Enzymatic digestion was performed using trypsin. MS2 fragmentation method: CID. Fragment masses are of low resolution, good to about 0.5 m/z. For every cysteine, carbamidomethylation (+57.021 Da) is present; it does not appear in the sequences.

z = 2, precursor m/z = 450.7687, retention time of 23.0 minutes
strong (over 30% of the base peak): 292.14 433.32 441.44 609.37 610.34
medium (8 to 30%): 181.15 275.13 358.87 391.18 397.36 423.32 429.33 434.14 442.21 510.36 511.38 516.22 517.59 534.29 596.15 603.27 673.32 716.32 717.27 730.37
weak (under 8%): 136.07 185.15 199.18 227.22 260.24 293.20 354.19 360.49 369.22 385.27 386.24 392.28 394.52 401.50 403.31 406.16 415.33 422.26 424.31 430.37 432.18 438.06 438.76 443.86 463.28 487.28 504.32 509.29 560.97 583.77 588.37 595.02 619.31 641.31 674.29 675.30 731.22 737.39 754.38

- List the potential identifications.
  1. YQVLHLK, probability 99%

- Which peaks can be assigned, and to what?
  260.24	y2+
397.36	y3+
510.36	y4+
609.37	y5+
292.14	b2+
391.18	b3+
504.32	b4+
641.31	b5+
754.38	b6+
275.13	b2-NH3+
487.28	b4-NH3+
441.44	precursor-H2O++
511.38	y4+ M+1
610.34	y5+ M+1

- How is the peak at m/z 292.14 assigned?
  It is b2+ at m/z 292.14: the first 2 residues (YQ), charge 1+.

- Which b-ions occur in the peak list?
  b2, b3, b4, b5 and b6.

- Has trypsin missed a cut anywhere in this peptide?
  None were missed.

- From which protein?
  Uncharacterized protein (CHLRE_11g482600v5, A0A2K3D8U2), residues 72 to 78.